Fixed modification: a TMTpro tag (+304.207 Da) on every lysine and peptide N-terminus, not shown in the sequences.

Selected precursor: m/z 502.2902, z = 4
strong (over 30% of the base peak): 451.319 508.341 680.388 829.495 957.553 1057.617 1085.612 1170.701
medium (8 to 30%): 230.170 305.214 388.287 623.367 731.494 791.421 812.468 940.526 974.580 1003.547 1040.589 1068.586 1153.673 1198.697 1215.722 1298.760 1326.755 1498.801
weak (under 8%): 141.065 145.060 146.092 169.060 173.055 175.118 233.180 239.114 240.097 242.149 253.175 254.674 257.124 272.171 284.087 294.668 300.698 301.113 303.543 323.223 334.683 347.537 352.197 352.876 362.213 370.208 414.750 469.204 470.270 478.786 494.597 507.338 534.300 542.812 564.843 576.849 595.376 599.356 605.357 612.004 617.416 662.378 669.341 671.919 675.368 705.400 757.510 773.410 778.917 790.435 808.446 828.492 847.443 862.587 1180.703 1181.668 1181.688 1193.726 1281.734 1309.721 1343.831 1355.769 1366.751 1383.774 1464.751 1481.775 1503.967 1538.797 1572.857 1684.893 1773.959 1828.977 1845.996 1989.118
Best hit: RRPDQQLQGDGK (very high)
PTMs: only the fixed ones
Monoisotopic mass: 2005.1314 Da
Mass error: +0.1 ppm
Cleavages seen: 10 of 11
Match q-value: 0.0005
Organism: Mus musculus
Cleavage: one end was not made by the enzyme
Order not fixed by the main ion series: P3-D4
Fragment assignments: y(1) 451.32, y(2) 508.34, y(2)++ 254.67, y(3) 623.37, y(4) 680.39, y(5) 808.45, y(11)++ 773.41, b(2) 617.42, b(4) 829.50, b(5) 957.55, b(6) 1085.61, b(7) 1198.70, b(8) 1326.76, b(9) 1383.77, b(10) 1498.80, y(3)-H2O 605.36, y(4)-H2O 662.38, y(5)-H2O 790.44, y(5)-NH3 791.42, b(2)-NH3++ 300.70, b(4)-NH3 812.47, b(5)-NH3 940.53, b(5)-H2O++ 470.27, b(6)-NH3 1068.59, b(6)-H2O++ 534.30, b(7)-NH3 1181.67, b(8)-NH3 1309.72, b(9)-NH3 1366.75, b(10)-NH3 1481.78, b(11)-NH3 1538.80, a(6) 1057.62, a(7) 1170.70, a(8) 1298.76, GD-CO internal 145.06, GD internal 173.06, QL internal 242.15, QQ internal 257.12, QGD internal 301.11, QQL internal 370.21, PDQQ internal 469.20, cleaved tag 305.21

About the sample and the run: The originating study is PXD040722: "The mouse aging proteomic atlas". The biological material was derived from Mus musculus. Cleaved with trypsin. Acquisition instrument: Orbitrap Fusion Lumos.